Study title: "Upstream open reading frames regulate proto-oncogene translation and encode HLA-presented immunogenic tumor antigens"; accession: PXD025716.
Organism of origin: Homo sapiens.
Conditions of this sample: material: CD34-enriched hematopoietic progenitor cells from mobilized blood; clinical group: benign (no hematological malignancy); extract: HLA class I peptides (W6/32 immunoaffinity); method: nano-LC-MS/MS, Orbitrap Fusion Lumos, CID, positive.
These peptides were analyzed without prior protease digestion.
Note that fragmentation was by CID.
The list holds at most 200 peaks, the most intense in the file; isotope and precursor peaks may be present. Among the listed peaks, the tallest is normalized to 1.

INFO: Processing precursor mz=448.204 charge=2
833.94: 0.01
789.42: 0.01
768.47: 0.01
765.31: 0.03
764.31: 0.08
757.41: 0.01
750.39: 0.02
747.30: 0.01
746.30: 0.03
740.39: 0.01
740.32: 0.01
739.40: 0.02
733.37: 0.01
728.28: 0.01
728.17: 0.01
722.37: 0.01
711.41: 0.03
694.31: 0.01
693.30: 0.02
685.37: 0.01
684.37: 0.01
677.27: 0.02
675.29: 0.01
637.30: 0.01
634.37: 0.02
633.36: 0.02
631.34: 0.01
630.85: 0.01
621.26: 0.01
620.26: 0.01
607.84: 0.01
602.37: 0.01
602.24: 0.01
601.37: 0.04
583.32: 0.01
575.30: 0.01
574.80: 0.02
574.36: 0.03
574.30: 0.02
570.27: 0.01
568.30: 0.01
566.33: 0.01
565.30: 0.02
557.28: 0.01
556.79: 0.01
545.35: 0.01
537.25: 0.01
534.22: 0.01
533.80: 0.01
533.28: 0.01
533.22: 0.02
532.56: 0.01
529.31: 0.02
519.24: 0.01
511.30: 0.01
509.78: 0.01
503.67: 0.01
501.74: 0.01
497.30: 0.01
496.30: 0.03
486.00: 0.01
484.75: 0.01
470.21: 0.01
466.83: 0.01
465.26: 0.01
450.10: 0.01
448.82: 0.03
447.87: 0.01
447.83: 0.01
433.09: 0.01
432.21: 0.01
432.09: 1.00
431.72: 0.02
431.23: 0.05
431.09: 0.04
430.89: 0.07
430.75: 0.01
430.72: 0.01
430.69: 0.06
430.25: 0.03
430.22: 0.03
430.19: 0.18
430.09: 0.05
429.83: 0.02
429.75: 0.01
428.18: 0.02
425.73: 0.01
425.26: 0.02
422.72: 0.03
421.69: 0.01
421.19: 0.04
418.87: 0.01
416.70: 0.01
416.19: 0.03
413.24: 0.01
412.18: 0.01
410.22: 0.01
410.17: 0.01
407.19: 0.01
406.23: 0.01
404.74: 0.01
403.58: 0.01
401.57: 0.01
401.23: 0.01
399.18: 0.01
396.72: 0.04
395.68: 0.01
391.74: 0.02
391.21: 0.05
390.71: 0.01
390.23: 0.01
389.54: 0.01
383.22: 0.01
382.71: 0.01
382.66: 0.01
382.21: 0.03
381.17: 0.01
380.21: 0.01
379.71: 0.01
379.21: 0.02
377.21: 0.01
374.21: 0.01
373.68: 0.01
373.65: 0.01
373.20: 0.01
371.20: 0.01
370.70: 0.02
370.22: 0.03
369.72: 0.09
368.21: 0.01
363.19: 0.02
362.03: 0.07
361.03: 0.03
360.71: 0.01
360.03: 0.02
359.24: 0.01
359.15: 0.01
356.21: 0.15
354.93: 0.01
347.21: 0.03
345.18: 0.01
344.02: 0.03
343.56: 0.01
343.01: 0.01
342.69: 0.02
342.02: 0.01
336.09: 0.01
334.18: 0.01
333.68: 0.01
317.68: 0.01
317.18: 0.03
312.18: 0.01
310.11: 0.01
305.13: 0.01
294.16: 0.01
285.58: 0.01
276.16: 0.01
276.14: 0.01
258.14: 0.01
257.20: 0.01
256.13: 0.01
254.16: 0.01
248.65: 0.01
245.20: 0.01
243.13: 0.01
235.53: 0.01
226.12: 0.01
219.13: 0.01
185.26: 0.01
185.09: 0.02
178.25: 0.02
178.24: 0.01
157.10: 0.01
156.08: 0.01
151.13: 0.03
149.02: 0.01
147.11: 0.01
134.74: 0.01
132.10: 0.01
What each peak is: 132.10 y1 | 219.13 y2 | 276.16 y3 | 363.19 y4 | 537.25 y6 | 185.09 b2 | 359.15 b4 | 533.22 b6 | 620.26 b7 | 677.27 b8 | 764.31 b9 | 258.14 y3-H2O | 345.18 y4-H2O | 432.21 y5-H2O | 519.24 y6-H2O | 693.30 y8-H2O | 428.18 b5-H2O | 602.24 b7-H2O | 746.30 b9-H2O | 157.10 a2 | 534.22 b6+i | 621.26 b7+i | 694.31 y8-H2O+i | 747.30 b9-H2O+i | 765.31 b9+i
Interpretation: SPSSSSSGSL
Confidence in the match: 90%
Could also be: none in contention
Mods: none; Chemical formula: C34H58N10O18; Theoretical neutral mass: 894.3931 Da; Bonds covered: 6 of 9; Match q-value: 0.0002; Species: Homo sapiens; Order not fixed by the main ion series: S1-P2
Probably mixed in: NAHSNILK (2+), giving 147.11 y1 | 574.36 y5 | 637.30 b6 | 711.41 y6 | 750.39 b7